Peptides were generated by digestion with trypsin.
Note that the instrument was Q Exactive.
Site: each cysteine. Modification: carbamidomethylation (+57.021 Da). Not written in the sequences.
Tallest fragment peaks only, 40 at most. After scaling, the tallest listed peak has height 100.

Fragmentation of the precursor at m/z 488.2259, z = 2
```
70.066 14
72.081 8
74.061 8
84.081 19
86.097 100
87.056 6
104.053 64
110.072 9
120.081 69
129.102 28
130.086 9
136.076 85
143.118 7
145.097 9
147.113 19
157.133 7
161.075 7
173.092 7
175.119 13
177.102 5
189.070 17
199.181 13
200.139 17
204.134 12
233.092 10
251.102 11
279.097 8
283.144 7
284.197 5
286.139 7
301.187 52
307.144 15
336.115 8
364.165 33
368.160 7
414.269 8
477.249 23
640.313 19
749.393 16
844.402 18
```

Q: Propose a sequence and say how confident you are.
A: MGFYLGCK
Posterior probability: 99%
Other contenders: none found

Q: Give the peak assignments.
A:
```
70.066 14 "?"
72.081 8 "?"
74.061 8 "?"
84.081 19 "immonium K-NH3"
86.097 100 "immonium L/I"
87.056 6 "?"
104.053 64 "immonium M"
110.072 9 "?"
120.081 69 "immonium F"
129.102 28 "y1-H2O"
130.086 9 "y1-NH3"
136.076 85 "immonium Y"
143.118 7 "?"
145.097 9 "?"
147.113 19 "y1"
157.133 7 "?"
161.075 7 "a2"
173.092 7 "?"
175.119 13 "?"
177.102 5 "?"
189.070 17 "b2"
199.181 13 "?"
200.139 17 "?"
204.134 12 "?"
233.092 10 "?"
251.102 11 "?"
279.097 8 "?"
283.144 7 "?"
284.197 5 "?"
286.139 7 "?"
301.187 52 "?"
307.144 15 "y2"
336.115 8 "?"
364.165 33 "y3"
368.160 7 "int GFY"
414.269 8 "?"
477.249 23 "y4"
640.313 19 "y5"
749.393 16 "?"
844.402 18 "y7"
```

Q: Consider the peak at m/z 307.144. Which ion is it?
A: m/z 307.144 is identified as y2, representing the last 2 residues (CK), charge 1+.

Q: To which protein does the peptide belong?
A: ATP-dependent 6-phosphofructokinase (DPMN_022614, A0A9D4NMT4), residues 56 to 63.

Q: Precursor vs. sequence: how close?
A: The expected m/z is 488.2250, making the error +1.9 ppm.

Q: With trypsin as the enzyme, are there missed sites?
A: There are none.